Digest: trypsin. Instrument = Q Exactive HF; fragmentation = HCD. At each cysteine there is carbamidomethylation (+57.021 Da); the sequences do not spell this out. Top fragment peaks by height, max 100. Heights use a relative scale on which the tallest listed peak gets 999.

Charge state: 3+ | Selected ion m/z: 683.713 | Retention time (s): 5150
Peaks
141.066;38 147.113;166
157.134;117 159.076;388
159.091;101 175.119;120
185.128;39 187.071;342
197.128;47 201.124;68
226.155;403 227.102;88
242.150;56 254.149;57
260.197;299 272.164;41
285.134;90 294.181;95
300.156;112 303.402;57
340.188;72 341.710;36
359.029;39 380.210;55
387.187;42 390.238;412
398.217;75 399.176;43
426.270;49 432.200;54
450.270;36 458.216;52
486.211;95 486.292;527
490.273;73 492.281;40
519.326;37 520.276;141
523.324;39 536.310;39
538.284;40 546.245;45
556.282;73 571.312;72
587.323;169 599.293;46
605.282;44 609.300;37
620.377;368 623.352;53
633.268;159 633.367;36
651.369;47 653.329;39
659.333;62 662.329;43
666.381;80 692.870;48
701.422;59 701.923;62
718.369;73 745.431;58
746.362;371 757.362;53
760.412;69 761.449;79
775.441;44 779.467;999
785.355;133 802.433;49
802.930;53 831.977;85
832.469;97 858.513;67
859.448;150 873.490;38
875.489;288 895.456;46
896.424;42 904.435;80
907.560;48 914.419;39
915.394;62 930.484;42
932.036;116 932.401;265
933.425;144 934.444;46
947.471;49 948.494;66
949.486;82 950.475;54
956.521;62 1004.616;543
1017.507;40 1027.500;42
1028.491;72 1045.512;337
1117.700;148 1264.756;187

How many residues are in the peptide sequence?
It contains 18 residues.

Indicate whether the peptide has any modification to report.
No, none to report.

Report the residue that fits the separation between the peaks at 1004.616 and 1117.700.
Taking the difference yields 113.084, in agreement with leucine or isoleucine (L/I), residue mass 113.084.

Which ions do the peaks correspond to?
y1 +K at 147.113; y2 +I at 260.197; y4 +PE at 486.292; y6^2+ +PV at 341.710; y7 +P at 779.467; y7^2+ at 390.238; y8 +K at 907.560; y9 +P at 1004.616; y10 +I at 1117.700; y11 +F at 1264.756; y12^2+ +H at 701.422; y14^2+ +NF at 831.977; y15^2+ +S at 875.489; y16^2+ +L at 932.036; b2 +DA at 187.071; b3 +L at 300.156; b4 +S at 387.187; b7 +NFH at 785.355; b9 +FI at 1045.512; b16^2+ at 895.456; y7-H2O at 761.449; b8-H2O at 914.419; b8-NH3 at 915.394; b9-H2O at 1027.500; b9-NH3 at 1028.491; a2 at 159.076; a3 at 272.164; a7 at 757.362; int(AL-CO) at 157.134; int(AL) at 185.128; int(PV) at 197.128; int(LS) at 201.124; int(PK) at 226.155; int(PE) at 227.102; int(FH) at 285.134; int(PPV) at 294.181; int(PEI) at 340.188; int(HFI) at 398.217; int(NFH) at 399.176; int(FHF) at 432.200; int(SNFH) at 486.211; int(PKPPV) at 519.326; int(PPVPE) at 520.276; int(PVPEI) at 536.310; int(NFHF) at 546.245; y12^2+ iso1 at 701.923

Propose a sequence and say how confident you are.
1) DALSNFHFIPKPPVPEIK	secure

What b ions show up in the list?
b2, b3, b4, b7, b9 and b16.

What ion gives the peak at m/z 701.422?
What appears at m/z 701.422 is y12^2+, namely the last 12 residues (HFIPKPPVPEIK), charge 2+.